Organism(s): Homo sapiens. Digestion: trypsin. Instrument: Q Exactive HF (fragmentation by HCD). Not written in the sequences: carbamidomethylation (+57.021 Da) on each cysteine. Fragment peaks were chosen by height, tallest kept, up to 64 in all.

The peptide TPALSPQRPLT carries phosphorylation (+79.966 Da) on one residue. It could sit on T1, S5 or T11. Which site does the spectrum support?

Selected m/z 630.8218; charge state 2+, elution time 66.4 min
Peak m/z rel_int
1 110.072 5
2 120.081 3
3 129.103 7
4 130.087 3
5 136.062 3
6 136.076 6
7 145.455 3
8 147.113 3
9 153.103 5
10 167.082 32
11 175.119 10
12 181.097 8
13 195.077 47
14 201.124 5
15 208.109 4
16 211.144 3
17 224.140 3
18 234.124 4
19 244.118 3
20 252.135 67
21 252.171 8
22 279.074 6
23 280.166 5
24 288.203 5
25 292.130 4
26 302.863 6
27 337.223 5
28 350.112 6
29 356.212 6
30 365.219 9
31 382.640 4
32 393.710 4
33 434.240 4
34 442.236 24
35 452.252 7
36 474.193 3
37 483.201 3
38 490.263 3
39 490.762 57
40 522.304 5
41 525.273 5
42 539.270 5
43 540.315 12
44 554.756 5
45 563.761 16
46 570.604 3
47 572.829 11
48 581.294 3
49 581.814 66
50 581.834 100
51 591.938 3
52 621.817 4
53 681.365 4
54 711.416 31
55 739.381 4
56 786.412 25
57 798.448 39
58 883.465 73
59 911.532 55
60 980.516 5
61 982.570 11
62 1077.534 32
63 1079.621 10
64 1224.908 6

Modification at T1 explains y10++ at 540.315, y7 at 798.448 and y8 at 911.532; modification at S5 does not. Checked against y6 at 711.416, y7 at 798.448 and y8 at 911.532: T1 fits, no fit for T11. Assigned site T1: T[+79.9663]PALSPQRPLT.

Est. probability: 0.99
Fragment matches: 181.097 b2-H3PO4 | 201.124 internal LS | 211.144 internal PL | 252.135 b3-H3PO4 | 279.074 b2 | 350.112 b3 | 356.212 y6++ | 365.219 b4-H3PO4 | 452.252 b5-H3PO4 | 522.304 b10-H3PO4++ | 540.315 y10++ | 581.834 precursor-H3PO4++ | 621.817 precursor-H2O++ | 711.416 y6 | 798.448 y7 | 911.532 y8 | 982.570 y9 | 1079.621 y10